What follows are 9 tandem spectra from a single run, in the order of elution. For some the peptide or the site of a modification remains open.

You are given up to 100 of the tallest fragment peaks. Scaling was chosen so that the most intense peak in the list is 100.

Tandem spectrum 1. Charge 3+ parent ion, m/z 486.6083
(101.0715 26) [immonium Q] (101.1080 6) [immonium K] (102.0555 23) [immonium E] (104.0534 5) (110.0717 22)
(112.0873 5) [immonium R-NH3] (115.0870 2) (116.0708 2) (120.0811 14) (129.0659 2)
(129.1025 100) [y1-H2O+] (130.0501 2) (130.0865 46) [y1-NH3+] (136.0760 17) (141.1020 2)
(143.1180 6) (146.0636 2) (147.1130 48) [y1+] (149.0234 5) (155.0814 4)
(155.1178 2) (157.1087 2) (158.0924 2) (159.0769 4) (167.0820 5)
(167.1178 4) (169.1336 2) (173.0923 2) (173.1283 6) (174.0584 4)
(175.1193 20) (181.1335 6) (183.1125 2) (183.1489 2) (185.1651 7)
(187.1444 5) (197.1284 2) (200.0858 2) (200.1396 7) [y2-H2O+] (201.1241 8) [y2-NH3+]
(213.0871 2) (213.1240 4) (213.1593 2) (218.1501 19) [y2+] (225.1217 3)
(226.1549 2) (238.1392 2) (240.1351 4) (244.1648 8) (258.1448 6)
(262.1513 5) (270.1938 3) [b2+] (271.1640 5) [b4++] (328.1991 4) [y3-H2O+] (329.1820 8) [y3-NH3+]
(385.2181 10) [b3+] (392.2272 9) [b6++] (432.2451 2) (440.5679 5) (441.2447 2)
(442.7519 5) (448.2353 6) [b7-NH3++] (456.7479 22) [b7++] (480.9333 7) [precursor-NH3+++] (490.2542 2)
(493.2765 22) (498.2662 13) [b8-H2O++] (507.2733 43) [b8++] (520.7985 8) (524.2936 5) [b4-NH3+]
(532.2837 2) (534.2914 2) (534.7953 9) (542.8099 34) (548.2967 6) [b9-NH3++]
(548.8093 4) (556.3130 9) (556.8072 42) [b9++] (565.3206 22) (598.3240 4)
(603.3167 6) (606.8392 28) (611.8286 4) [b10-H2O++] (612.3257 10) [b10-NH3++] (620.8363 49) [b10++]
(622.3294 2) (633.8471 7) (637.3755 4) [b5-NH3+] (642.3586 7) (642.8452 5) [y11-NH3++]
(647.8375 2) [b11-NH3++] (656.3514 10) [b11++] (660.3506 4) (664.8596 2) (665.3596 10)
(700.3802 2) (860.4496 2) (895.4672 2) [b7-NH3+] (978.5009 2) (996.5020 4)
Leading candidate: RLDRLEETVQAK
Chance of being right: 0.99
Modifications: none
Precursor mass error: +2.2 ppm

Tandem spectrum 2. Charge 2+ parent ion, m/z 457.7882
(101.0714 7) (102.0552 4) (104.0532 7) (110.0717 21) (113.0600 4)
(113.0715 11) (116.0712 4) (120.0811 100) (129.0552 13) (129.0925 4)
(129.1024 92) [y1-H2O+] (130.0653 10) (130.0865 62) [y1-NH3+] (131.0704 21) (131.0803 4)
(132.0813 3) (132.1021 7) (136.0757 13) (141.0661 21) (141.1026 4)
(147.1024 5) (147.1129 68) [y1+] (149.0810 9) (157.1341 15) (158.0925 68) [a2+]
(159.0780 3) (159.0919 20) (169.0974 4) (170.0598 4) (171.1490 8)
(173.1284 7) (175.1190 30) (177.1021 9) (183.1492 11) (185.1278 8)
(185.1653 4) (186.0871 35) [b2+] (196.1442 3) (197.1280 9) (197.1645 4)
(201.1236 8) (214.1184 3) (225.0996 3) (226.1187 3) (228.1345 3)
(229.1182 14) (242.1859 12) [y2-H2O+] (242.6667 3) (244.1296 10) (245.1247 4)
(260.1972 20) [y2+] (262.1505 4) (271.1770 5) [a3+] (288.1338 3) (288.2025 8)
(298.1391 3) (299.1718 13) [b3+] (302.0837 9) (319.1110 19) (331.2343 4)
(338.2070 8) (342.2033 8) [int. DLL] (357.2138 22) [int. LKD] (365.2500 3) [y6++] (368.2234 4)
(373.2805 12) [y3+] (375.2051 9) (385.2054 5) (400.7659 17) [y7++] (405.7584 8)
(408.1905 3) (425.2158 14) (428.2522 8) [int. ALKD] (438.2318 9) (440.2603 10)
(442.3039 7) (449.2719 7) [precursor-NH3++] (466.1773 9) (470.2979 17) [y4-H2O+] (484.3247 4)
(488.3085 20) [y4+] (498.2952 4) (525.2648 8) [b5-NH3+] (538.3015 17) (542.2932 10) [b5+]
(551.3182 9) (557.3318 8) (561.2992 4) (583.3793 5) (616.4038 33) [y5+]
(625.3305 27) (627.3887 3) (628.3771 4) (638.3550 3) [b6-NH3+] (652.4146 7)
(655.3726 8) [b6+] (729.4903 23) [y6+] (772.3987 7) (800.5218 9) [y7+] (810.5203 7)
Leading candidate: NALKDLLK
Chance of being right: 0.99
Modifications: none
Precursor mass error: +2.4 ppm

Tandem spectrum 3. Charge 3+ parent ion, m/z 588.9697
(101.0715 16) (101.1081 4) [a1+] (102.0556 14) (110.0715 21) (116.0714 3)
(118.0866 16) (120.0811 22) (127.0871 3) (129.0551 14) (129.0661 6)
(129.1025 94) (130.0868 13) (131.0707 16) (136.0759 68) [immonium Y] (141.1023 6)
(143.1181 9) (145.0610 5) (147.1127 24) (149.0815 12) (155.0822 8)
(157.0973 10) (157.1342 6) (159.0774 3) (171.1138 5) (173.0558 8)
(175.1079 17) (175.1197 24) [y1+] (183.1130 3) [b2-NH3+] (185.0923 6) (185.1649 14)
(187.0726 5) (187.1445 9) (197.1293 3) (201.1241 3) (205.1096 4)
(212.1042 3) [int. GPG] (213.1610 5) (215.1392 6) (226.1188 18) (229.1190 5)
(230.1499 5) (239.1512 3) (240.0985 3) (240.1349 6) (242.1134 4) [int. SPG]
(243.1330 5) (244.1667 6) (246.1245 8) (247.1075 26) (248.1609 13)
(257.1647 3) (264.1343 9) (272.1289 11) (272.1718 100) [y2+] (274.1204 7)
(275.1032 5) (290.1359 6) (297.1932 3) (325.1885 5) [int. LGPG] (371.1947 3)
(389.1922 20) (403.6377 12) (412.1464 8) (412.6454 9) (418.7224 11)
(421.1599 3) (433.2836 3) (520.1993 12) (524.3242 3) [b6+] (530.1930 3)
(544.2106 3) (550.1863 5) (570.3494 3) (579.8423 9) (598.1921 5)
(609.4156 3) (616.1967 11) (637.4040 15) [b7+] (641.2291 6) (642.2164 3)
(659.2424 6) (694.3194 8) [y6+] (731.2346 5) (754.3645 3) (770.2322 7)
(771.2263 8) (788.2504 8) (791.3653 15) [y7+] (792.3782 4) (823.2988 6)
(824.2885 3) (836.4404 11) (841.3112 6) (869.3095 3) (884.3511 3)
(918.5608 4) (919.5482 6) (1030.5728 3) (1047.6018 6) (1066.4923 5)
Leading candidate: KALGPGIYSSPGSYDPR
Chance of being right: 0.90
Modifications: none
Precursor mass error: +1.7 ppm

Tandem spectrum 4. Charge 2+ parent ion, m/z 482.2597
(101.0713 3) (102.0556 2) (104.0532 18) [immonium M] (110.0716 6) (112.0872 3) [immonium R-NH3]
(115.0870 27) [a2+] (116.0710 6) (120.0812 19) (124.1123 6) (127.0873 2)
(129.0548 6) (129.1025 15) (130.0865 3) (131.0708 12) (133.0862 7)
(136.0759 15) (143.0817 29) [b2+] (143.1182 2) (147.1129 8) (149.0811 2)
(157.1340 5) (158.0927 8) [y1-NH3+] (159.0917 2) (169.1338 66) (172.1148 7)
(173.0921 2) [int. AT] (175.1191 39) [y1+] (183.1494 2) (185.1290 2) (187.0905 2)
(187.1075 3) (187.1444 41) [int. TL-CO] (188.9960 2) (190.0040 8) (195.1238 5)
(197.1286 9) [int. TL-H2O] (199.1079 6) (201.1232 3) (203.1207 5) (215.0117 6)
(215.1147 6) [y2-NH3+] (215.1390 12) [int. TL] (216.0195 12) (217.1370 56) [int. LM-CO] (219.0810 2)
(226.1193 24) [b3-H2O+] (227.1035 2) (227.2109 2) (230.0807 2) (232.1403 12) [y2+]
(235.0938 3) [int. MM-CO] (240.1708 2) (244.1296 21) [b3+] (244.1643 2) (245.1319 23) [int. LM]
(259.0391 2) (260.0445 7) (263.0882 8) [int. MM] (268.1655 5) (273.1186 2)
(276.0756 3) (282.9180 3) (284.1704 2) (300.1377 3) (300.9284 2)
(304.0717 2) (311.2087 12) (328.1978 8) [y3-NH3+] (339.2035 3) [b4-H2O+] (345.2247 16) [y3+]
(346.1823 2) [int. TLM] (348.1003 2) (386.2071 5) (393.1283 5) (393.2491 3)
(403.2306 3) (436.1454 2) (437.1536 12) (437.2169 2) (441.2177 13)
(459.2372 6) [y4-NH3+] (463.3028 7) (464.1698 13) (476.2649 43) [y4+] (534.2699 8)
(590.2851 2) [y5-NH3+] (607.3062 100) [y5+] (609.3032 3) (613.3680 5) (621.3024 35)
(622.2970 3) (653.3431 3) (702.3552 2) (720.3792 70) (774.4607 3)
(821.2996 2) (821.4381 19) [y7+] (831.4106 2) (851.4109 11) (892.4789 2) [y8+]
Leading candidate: AATLMMLGR
Chance of being right: 0.99
Modifications: none
Precursor mass error: +0.7 ppm

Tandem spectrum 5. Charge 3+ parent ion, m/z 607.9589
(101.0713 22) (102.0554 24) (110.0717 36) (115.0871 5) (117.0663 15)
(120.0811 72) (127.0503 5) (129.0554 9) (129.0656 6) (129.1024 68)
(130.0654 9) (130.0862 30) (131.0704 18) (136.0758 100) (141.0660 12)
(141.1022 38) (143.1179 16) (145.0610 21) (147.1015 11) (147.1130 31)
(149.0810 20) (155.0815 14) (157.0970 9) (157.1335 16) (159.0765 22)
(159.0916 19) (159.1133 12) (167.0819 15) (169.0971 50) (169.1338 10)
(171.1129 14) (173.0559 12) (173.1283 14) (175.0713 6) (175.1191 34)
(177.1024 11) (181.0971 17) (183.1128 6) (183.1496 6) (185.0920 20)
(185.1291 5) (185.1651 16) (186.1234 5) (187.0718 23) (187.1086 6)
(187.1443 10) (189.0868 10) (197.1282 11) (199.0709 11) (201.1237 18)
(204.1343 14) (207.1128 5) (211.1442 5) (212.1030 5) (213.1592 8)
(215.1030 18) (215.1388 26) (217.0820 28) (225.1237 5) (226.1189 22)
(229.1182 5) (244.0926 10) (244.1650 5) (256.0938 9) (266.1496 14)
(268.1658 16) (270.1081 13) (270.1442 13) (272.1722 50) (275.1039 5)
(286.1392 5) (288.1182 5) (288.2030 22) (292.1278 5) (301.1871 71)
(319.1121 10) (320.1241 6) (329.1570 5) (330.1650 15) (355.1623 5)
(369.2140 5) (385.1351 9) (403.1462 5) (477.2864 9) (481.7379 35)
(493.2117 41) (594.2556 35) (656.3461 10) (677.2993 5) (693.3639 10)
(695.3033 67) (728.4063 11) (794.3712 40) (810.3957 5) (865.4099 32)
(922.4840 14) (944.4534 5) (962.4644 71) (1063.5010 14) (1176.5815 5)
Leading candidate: no confident match

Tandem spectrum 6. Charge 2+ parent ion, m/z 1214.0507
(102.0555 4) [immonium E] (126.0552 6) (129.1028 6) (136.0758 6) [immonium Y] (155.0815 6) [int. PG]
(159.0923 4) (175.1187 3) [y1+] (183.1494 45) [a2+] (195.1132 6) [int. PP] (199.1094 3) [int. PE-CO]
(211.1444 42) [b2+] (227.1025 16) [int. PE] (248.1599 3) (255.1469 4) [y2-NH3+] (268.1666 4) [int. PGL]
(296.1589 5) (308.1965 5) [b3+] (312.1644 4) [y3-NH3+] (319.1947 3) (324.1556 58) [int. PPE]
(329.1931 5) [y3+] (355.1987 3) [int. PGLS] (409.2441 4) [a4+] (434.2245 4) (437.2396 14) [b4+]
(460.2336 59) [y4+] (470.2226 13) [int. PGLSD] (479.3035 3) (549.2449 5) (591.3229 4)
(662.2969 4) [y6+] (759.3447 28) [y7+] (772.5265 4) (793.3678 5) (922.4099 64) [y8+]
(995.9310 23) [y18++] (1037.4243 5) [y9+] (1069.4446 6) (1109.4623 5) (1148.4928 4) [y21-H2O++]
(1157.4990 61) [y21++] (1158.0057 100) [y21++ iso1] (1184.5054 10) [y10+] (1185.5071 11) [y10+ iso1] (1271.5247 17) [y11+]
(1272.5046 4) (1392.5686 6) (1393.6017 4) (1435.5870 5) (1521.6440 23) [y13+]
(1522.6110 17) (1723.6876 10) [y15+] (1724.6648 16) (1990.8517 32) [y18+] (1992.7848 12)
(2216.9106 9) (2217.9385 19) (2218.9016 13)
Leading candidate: LPPEPGLSDSYSFDYPSDMGPR
Chance of being right: 0.99
Modifications: none
Precursor mass error: +5.4 ppm

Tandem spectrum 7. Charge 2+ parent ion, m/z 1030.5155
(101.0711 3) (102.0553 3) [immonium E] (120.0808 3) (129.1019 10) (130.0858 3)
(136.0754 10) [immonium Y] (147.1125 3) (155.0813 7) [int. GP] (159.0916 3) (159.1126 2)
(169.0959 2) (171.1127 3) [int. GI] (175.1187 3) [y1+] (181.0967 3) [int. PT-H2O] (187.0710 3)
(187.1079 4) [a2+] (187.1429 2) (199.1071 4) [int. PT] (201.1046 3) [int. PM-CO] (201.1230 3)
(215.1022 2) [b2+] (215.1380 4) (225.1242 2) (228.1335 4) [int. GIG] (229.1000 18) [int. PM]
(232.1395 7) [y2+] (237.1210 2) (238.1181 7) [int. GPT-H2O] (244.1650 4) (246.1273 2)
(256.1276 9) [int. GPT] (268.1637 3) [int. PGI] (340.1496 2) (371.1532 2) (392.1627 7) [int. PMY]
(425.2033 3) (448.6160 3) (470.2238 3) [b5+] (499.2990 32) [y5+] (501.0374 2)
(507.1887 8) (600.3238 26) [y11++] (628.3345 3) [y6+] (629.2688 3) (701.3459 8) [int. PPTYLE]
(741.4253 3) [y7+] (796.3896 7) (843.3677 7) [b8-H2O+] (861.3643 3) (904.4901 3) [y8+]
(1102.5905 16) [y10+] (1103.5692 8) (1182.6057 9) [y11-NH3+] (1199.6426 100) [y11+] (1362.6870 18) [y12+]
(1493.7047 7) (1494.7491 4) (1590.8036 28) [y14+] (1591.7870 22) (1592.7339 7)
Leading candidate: DVGPTPMYPPTYLEPGIGR
Chance of being right: 0.99
Modifications: none
Precursor mass error: +3.9 ppm

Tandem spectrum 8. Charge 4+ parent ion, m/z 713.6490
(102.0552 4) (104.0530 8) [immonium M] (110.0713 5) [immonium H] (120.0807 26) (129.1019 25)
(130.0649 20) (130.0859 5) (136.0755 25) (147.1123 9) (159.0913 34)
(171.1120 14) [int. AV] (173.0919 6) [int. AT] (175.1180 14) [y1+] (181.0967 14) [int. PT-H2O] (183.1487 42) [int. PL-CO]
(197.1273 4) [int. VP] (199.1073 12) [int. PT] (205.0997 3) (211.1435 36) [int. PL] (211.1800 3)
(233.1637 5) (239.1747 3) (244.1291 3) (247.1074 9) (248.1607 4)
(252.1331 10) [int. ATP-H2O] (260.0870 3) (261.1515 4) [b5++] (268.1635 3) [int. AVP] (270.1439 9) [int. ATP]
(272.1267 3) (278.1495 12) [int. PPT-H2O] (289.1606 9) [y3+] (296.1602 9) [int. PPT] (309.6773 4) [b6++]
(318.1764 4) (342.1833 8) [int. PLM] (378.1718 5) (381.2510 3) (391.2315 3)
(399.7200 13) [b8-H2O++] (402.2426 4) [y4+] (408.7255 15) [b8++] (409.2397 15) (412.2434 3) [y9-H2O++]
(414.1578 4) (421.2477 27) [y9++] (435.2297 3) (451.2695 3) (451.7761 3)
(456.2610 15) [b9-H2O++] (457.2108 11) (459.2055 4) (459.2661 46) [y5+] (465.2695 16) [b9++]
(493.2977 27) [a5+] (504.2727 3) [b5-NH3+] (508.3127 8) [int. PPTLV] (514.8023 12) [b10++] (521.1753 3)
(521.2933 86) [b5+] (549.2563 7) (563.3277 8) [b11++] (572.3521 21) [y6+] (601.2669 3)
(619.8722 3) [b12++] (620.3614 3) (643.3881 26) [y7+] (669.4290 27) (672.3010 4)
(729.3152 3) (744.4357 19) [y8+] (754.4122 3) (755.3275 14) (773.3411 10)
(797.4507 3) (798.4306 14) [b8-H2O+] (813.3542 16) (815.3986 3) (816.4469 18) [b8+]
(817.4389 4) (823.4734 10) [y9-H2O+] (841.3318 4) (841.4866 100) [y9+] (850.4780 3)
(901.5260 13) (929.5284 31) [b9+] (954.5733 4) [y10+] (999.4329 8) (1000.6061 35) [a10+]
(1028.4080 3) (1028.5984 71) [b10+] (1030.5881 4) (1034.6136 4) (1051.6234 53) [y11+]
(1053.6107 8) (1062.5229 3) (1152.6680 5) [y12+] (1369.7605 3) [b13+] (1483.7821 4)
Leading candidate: RGHAVPPTLVPLMNGSATPLPTALGLGGR at M+1
Chance of being right: 0.90
Modifications: none

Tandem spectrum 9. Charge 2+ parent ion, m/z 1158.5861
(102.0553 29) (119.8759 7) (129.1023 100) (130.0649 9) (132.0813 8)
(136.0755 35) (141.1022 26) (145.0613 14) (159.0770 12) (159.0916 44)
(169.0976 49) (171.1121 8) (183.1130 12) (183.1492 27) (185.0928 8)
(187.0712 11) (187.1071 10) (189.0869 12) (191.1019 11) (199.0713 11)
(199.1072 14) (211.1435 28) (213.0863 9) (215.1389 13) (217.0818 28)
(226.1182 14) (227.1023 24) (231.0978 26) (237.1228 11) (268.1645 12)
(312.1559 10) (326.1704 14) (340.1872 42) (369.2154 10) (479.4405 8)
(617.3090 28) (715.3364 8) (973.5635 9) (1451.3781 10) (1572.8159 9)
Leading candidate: unknown

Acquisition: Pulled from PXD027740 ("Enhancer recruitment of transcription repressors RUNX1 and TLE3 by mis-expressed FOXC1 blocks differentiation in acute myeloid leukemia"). Organism(s): Homo sapiens. The sample: strain: Fujioka; material: cultured cells, crosslinked nuclear lysate; clinical group: acute myeloid leukemia; treatment: FOXC1 antibody pull-down; extract: RIME immunoprecipitate. Proteins were subjected to digestion with trypsin. Instrument and fragmentation method: Q Exactive, HCD.